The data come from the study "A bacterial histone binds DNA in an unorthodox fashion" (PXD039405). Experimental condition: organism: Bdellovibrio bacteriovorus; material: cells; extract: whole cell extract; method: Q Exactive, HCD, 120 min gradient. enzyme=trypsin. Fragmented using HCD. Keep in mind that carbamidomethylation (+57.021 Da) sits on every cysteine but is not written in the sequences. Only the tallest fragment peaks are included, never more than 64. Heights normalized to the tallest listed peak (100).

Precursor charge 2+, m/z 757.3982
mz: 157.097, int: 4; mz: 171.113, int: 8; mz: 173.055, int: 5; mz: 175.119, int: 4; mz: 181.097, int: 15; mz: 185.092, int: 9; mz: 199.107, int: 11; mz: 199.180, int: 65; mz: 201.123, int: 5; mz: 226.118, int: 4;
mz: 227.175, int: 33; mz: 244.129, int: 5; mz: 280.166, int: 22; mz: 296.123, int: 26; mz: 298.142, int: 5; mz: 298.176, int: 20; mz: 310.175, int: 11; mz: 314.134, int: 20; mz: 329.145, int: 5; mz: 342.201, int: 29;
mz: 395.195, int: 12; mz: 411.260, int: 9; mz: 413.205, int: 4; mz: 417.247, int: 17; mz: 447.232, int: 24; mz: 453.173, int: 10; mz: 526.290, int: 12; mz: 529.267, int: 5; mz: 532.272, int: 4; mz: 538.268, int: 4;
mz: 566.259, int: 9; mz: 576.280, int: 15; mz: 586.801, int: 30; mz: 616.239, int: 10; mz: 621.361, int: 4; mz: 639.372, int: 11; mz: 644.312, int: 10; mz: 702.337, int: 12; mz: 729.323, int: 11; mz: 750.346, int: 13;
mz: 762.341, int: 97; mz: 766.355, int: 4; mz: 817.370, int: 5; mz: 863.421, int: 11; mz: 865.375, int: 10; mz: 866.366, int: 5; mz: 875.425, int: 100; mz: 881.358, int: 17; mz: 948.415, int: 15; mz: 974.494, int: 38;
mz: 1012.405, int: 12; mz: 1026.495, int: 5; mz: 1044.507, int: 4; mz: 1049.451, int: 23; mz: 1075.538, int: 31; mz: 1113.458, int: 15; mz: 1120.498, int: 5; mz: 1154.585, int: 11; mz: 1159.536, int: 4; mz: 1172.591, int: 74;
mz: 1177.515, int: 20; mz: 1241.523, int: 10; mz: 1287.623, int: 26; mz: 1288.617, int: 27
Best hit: LLDPTVIGEEHYK (prob. 99%)
Modifications: none; Molecular formula: C69H108N16O22; Precursor error: -0.4 ppm; Share of listed intensity explained: 72%; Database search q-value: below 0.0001; From protein: ATP synthase subunit beta (atpD, Q6MGM7); Protein positions: 350-362; Observed mass: 1512.782 Da
Fragment annotation: {"int IG": 171.113, "int PT-H2O": 181.097, "int PT": 199.107, "a2": 199.180, "int TV": 201.123, "b2": 227.175, "int PTV-H2O": 280.166, "int DPT-H2O": 296.123, "int PTV": 298.176, "y2": 310.175, "int DPT": 314.134, "b3": 342.201, "int PTVI": 411.260, "int DPTV": 413.205, "y3": 447.232, "int GEEH": 453.173, "y9-H2O++": 529.267, "y9++": 538.268, "y4": 576.280, "y10++": 586.801, "b6-H2O": 621.361, "b6": 639.372, "y11++": 644.312, "y6": 762.341, "y7": 875.425, "y8": 974.494, "y9": 1075.538, "y10-H2O": 1154.585, "y10": 1172.591, "y11": 1287.623, "y11 isotope": 1288.617}
Further peaks fit a co-eluting peptide: DGVGATM(+15.99)DSMDLER, charge 2, m/z 756.82; its peaks: b2 173.055, y1 175.119, b4 329.145, y3 417.247, y4 532.272, y6 750.346, y7 865.375, y8 1012.405, y9 1113.458